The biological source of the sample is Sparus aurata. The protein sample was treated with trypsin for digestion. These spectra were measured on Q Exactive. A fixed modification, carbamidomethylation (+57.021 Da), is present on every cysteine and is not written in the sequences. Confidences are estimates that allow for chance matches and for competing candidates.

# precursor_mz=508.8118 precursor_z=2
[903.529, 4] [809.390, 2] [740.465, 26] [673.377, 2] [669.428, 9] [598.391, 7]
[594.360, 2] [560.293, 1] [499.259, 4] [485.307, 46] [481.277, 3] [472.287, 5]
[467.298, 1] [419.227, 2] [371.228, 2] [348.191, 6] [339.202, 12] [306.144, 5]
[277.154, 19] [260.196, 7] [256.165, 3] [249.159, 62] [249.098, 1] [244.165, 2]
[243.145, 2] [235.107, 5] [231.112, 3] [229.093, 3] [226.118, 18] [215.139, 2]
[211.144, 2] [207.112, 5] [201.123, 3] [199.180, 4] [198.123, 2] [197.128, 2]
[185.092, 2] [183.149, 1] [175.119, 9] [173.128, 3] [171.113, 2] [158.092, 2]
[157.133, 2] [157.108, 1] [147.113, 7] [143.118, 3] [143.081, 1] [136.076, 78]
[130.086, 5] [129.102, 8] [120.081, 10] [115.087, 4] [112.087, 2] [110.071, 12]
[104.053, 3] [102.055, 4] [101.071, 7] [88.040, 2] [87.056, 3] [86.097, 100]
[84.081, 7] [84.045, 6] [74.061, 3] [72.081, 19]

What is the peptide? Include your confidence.
LYAALPQLK
ID confidence: very high

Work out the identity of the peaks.
- y(1) +K, 147.113
- y(2) +L, 260.196
- y(4) +PQ, 485.307
- y(5) +L, 598.391
- y(6) +A, 669.428
- y(7) +A, 740.465
- y(8) +Y, 903.529
- b(2) +LY, 277.154
- b(3) +A, 348.191
- b(4) +A, 419.227
- y(1)-H2O, 129.102
- y(1)-NH3, 130.086
- y(3)-NH3, 371.228
- y(4)-H2O, 467.298
- a(2), 249.159
- AA-CO internal, 115.087
- AA internal, 143.081
- LP-CO internal, 183.149
- PQ-CO internal, 198.123
- YA-CO internal, 207.112
- LP internal, 211.144
- PQ internal, 226.118
- YA internal, 235.107
- AAL internal, 256.165
- YAA internal, 306.144
- LPQ internal, 339.202
- imm Q-NH3, 84.045
- imm K-NH3, 84.081
- imm L/I, 86.097
- imm Q, 101.071
- imm Y, 136.076

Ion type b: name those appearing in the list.
b2, b3 and b4.

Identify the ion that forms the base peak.
At m/z 86.097 the ion is imm L/I, which denotes the immonium ion of leucine or isoleucine.

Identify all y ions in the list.
y1, y2, y4, y5, y6, y7 and y8.

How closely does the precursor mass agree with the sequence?
A theoretical m/z of 508.8106 puts the error at +2.4 ppm.